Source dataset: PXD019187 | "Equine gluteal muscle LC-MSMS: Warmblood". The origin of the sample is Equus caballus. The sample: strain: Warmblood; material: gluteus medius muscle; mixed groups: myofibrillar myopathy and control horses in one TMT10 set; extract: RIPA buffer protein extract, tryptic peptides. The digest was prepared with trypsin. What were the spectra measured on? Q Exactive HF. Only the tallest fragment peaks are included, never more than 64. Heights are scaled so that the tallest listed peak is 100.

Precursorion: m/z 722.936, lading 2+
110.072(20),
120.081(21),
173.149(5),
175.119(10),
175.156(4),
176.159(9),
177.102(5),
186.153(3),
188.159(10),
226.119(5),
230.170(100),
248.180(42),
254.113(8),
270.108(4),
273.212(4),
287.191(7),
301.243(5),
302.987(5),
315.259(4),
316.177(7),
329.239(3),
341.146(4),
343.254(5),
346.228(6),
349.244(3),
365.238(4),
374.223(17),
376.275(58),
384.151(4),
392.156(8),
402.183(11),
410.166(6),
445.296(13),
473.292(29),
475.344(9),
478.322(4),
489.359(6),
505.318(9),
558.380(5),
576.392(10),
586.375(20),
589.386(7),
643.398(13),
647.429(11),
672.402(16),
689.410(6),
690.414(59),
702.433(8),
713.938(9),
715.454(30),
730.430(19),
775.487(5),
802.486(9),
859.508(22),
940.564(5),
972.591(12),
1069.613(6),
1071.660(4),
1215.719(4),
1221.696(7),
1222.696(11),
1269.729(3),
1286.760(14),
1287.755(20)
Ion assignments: [(376.275, "y1+ +K[+229.1629]"), (505.318, "y2+ +E"), (715.454, "y4+ +PL"), (802.486, "y5+ +S"), (859.508, "y6+ +G"), (972.591, "y7+ +I"), (1071.660, "y8+ +V"), (287.191, "b1+ +[+229.1629]-G"), (374.223, "b2+ +S"), (473.292, "b3+ +V"), (586.375, "b4+ +I"), (643.398, "b5+ +G"), (730.430, "b6+ +S"), (940.564, "b8+ +PL"), (1069.613, "b9+ +E"), (346.228, "a2+"), (445.296, "a3+"), (558.380, "a4+"), (702.433, "a6+"), (713.938, "precursor-H2O++"), (230.170, "cleaved tag")]
Best candidate: [+229.1629]-GSVIGSPLEK[+229.1629]
Est. probability: 0.99
Calculated monoisotopic mass: 1443.8703 Da
Explained intensity: 49%
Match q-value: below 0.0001
From protein: Fetuin B (FETUB, F6RRV1)
Taxon: Equus caballus
Precursor neutral mass: 1443.857 Da